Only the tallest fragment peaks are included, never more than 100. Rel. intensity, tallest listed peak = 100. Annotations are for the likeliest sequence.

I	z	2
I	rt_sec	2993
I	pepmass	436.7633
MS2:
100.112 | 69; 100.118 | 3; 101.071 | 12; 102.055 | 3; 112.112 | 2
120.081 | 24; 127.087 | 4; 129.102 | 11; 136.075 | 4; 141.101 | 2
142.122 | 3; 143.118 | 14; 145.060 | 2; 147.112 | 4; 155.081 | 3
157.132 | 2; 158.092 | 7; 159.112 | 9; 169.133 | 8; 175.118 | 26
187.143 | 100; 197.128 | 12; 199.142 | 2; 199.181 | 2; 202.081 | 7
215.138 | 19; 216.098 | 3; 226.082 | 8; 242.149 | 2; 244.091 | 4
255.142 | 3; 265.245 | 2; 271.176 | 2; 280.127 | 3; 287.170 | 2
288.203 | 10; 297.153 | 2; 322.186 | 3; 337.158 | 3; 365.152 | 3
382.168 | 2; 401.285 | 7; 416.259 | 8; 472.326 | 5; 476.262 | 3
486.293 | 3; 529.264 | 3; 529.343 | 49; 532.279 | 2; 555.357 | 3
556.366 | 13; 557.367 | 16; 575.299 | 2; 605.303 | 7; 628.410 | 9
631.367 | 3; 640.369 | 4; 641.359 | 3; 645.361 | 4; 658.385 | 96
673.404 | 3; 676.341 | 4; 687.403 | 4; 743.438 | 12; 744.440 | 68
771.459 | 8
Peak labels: a2 187.143, y5 658.385, y4 529.343, y1 175.118, b2 215.138, b2-H2O 197.128, imm(Q) 101.071, y2 288.203, y3 416.259, y1-NH3 158.092, y5-H2O 640.369, imm(E) 102.055, y5-NH3 641.359, int IQ 242.149, y2-NH3 271.176
ID: TIEIQIR
Estimated probability: 99%
Could also be: nothing close
Modified residues: none | Formula: C38H69N11O12 | Explained intensity: 47% | Cleavages seen: 5 of 6 | Protein match: GTP pyrophosphokinase (VC_2451, H9L4Q9) | Residues: 332-338 | Measured neutral mass: 871.512 Da

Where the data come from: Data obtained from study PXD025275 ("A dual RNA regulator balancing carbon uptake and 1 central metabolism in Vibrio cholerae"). The sample comes from Vibrio cholerae O1 biovar El Tor str. N16961. Conditions of this sample: material: cell lysate immunoprecipitate; genotype: wild type with SPA-tagged vcdP over-expression plasmid; treatment: anti-FLAG pull-down; medium: LB; time: mid-log phase. The peptides come from proteins digested with trypsin. Tandem mass spectra were obtained on Q Exactive Plus by means of HCD fragmentation.